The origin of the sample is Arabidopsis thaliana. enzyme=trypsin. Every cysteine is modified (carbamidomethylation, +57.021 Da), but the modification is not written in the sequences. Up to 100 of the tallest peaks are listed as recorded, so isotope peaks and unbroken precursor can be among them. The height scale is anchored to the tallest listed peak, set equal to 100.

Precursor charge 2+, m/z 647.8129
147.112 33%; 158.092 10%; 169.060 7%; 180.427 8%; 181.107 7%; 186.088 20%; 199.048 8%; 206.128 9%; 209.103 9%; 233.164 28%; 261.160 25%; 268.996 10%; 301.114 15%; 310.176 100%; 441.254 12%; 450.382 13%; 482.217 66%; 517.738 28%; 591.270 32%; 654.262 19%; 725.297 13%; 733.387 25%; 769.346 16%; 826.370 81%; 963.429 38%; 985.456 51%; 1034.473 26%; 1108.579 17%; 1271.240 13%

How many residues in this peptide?
The peptide has 11 residues.

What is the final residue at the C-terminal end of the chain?
Lysine, i.e. K.

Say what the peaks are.
147.112 y1 +K, 310.176 y2 +Y, 482.217 y4 +GD, 769.346 y6 +TW, 826.370 y7 +G, 963.429 y8 +H, 1034.473 y9 +A, 517.738 y9(2+), 591.270 y10(2+) +F, 261.160 b2 +LF, 985.456 b9, 233.164 a2, 181.107 AH-CO internal, 209.103 AH internal

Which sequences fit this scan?
LFAHGTWGDYK
ID confidence: 99%
Close rivals: none

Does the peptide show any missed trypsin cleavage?
There are none.

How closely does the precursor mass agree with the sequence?
theoretical_mz=647.8144; error=-2.3 ppm.